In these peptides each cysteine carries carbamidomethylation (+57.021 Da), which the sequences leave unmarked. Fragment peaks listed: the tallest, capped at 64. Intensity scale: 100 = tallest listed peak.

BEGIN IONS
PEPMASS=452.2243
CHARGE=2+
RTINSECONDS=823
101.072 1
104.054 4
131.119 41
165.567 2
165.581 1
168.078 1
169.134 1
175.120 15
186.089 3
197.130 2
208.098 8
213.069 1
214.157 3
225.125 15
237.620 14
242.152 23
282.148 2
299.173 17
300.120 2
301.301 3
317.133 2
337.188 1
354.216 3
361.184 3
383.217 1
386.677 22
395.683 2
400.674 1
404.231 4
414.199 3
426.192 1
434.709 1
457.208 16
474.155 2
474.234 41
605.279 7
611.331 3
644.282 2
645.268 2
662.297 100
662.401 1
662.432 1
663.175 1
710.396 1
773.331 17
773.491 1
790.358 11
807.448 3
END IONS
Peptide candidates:
  LQGDWER 60%
  QLGDWER 15%
The peaks leave doubt about the order of one residue pair.
Measured neutral mass: 902.434 Da
Labelled peaks (top candidate): 101.072: Imm-Q, 175.120: y1, 186.089: internal-QG, 214.157: a2, 225.125: b2-17, 242.152: b2, 282.148: b3-17, 299.173: b3, 386.677: y6-18^2+, 395.683: y6^2+, 414.199: b4, 605.279: y4, 644.282: y5-18, 645.268: y5-17, 662.297: y5, 773.331: y6-17, 790.358: y6

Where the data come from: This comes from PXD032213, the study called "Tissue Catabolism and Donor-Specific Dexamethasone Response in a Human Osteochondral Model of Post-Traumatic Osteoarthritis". This sample is of Homo sapiens origin. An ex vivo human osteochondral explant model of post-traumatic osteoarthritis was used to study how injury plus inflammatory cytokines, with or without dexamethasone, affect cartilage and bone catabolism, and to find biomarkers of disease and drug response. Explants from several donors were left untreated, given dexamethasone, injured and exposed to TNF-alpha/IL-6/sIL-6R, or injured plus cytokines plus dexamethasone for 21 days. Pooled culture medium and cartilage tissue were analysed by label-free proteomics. Sample details: material: explant culture medium; clinical group: normal (Collins grade 0-1); treatment: mechanical injury + TNF-alpha/IL-6/sIL-6R; dose: 60% strain impact; 25 ng/mL TNF-alpha + 50 ng/mL IL-6 + 250 ng/mL sIL-6R; time: pooled medium days 3-21; medium: low-glucose phenol red-free DMEM. Protease used: trypsin. The fragmentation method was HCD, and the measurements were made on Q Exactive HF-X.